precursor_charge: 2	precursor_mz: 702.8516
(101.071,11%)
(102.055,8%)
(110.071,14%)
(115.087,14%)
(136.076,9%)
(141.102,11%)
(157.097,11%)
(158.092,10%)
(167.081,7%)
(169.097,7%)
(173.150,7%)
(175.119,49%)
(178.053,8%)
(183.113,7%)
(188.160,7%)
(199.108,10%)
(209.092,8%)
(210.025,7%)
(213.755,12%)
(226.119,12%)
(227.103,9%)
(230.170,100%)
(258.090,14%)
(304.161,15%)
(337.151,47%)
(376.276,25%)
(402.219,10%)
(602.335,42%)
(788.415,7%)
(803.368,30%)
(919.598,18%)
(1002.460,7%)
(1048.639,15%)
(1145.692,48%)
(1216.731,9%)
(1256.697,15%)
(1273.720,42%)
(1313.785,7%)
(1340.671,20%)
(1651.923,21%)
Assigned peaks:
y(1)	175.119
y(2)	304.161
y(6)	803.368
b(4)	602.335
b(5)	788.415
y(1)-NH3	158.092
imm. E	102.055
cleaved tag	230.170
Proposed peptides: {"[TMT6plex]-GSLDWPSEER": "90%"}
Modifications: a TMT 6/10/11-plex tag on the N-terminus
Calculated monoisotopic mass: 1403.6884 Da
Bond coverage: 4 of 9
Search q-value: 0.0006
Measured neutral mass: 1403.689 Da
Residues the ladder does not order: G1-D4, P6-E8

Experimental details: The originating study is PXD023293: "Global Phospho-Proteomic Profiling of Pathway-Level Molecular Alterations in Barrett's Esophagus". The sample comes from Homo sapiens. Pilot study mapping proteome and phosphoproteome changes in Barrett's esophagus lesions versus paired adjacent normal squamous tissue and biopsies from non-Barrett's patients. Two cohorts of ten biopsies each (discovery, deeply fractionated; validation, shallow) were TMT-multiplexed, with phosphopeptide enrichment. The sample: material: esophageal biopsy; multiplexed: Barrett's esophagus, paired adjacent normal and non-Barrett's control biopsies. Enzymatic digestion was performed using trypsin. The data come from Q Exactive HF-X. Multiply charged fragments may be listed at their singly charged m/z, since the data were charge-deconvoluted.